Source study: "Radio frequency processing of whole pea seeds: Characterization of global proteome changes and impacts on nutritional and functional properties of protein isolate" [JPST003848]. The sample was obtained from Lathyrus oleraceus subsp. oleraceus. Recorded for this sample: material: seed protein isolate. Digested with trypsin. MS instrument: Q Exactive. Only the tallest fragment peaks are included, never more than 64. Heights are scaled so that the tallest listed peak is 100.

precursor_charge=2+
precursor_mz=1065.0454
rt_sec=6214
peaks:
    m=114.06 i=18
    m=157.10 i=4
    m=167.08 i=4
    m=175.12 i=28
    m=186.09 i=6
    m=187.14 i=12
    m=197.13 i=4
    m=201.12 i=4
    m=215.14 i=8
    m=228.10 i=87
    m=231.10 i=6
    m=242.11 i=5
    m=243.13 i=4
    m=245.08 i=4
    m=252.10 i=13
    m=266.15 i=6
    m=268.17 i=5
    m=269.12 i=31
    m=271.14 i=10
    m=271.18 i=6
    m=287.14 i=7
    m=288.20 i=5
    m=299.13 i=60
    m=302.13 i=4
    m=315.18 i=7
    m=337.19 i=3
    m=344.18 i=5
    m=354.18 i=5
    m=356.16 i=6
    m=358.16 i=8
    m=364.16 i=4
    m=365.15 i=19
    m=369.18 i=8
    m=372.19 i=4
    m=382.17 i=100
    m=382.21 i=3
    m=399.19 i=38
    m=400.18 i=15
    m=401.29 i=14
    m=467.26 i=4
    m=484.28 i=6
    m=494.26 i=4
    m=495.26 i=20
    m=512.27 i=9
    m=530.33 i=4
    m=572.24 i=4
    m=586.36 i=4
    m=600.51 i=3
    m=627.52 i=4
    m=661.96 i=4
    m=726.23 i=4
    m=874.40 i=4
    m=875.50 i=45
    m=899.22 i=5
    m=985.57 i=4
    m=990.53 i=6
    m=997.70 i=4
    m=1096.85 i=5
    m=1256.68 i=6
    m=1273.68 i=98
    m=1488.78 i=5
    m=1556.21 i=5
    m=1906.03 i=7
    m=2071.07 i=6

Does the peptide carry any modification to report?
The answer is yes: acetylation on the N-terminus.

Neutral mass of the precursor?
2128.076 Da, found by subtracting 1.00728 from the m/z and multiplying the difference by 2.

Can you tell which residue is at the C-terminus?
Residue: arginine (R).

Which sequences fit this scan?
[Acetyl]-ANATLEDVPSVDLMTELLR
Match confidence: 0.99
Could also be: nothing close

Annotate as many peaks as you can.
mz,ion
114.06,b1
175.12,y1
186.09,internal-NA
187.14,internal-TL-CO
197.13,internal-VP
215.14,internal-TL
228.10,b2
231.10,internal-TE
243.13,internal-LE
245.08,internal-ED
269.12,internal-NAT-H2O
271.14,a3
271.18,y2-NH3
287.14,internal-NAT
288.20,y2
299.13,b3
302.13,internal-SVD
344.18,internal-TLE
358.16,internal-LED
372.19,a4
382.17,b4-H2O
399.19,internal-DVPS
400.18,b4
401.29,y3
495.26,b5-H2O
512.27,internal-PSVDL
530.33,y4
875.50,y7
990.53,y8
1273.68,y11

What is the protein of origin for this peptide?
adenylate kinase (KIW84_042018, A0A9D5AS10, Pisum sativum), residues 2 to 20.

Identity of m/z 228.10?
The ion observed at m/z 228.10 is b2. It represents the first 2 residues (AN), charge 1+.